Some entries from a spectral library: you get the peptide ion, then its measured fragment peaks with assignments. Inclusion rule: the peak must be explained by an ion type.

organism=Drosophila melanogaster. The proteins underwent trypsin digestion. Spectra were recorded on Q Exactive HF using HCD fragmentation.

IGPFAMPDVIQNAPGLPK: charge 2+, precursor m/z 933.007
-----
129.103 <5> y1-H2O+
147.113 <3> y1+
155.081 <6> int. GP
217.134 <19> int. PF-CO
226.155 <7> y2-H2O+
244.166 <27> y2+
245.130 <10> int. PF
268.165 <7> b3+
302.150 <16> int. GPF
312.154 <7> int. PDV
316.165 <28> int. PFA
373.187 <24> int. GPFA
447.208 <4> int. PFAM
458.278 <13> a5+
486.274 <9> b5+
511.324 <39> y5+
553.299 <5> int. PDVIQ
582.362 <9> y6+
589.319 <12> a6+
599.308 <2> b6-H2O+
617.311 <11> b6+
696.404 <8> y7+
807.427 <4> y8-NH3+
824.460 <7> y8+
937.545 <7> y9+
1036.610 <5> y10+
1151.638 <6> y11+
1231.673 <6> y12-NH3+
1248.696 <100> y12+
1379.739 <21> y13+
1450.761 <9> y14+
-----
Match confidence: 0.99

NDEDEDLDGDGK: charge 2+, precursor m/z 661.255
-----
102.056 <9> imm E
129.102 <35> y1-H2O+
147.113 <19> y1+
173.055 <8> int. DG
202.083 <22> a2+
204.134 <100> y2+
217.082 <10> int. DE-CO
230.077 <58> b2+
245.076 <15> int. DE
342.091 <12> b3-NH3+
344.144 <59> int. DLD
359.118 <11> b3+
360.105 <10> int. DED
376.181 <60> y4+
491.208 <44> y5+
604.293 <14> y6+
719.325 <39> y7+
848.371 <13> y8+
963.388 <43> y9+
-----
Match confidence: 0.99

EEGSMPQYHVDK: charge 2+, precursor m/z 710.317
-----
102.056 <7> a1+
104.053 <15> imm M
110.072 <7> imm H
129.103 <15> y1-H2O+
130.087 <4> y1-NH3+
147.113 <13> y1+
226.119 <6> int. PQ
231.097 <18> a2+
237.134 <5> int. HV
241.083 <23> b2-H2O+
259.093 <7> b2+
262.140 <15> y2+
316.115 <4> b3+
361.204 <5> y3+
385.135 <36> b4-H2O+
389.180 <6> int. PQY
443.724 <20> y7++
498.265 <17> y4+
509.247 <4> y8++
526.241 <15> int. PQYH
625.308 <16> int. PQYHV
661.334 <17> y5+
740.339 <15> int. PQYHVD
789.393 <6> y6+
886.443 <100> y7+
1017.478 <6> y8+
1161.536 <11> y10+
-----
Match confidence: 0.99

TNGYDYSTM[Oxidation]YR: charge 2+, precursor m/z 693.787
-----
136.076 <93> imm Y
175.119 <27> y1+
199.072 <25> b2-NH3+
216.098 <98> b2+
255.109 <21> b3-H2O+
256.093 <20> b3-NH3+
273.119 <74> b3+
336.121 <10> int. GYD
338.184 <20> y2+
522.272 <9> y4-CH4SO+
534.185 <9> b5-NH3+
586.268 <31> y4+
609.300 <69> y5-CH4SO+
673.299 <74> y5+
772.364 <89> y6-CH4SO+
836.367 <77> y6+
887.393 <100> y7-CH4SO+
951.389 <93> y7+
1050.454 <26> y8-CH4SO+
1107.472 <83> y9-CH4SO+
1114.454 <26> y8+
1171.479 <45> y9+
-----
Match confidence: 0.99

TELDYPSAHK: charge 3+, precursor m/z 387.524
-----
84.045 <20> imm E-H2O
84.081 <13> imm K-NH3
86.097 <46> imm L/I
102.055 <10> imm E
110.072 <21> imm H
129.102 <13> y1-H2O+
130.086 <10> y1-NH3+
136.076 <100> imm Y
147.113 <17> y1+
159.076 <3> int. SA
167.081 <2> int. PS-H2O
185.092 <9> int. PS
201.123 <9> int. LD-CO
203.102 <50> a2+
209.103 <8> int. AH
213.087 <4> b2-H2O+
229.118 <14> int. LD
231.097 <38> b2+
261.146 <3> y5-H2O++
266.160 <14> y2-H2O+
270.150 <4> y5++
278.125 <6> int. SAH-H2O
284.170 <19> y2+
296.134 <8> int. SAH
326.172 <4> b3-H2O+
355.207 <3> y3+
393.186 <9> int. PSAH
424.228 <4> y4-H2O+
442.240 <18> y4+
459.208 <8> b4+
521.280 <11> y5-H2O+
539.293 <43> y5+
702.352 <10> y6+
817.376 <7> y7+
-----
Match confidence: 0.99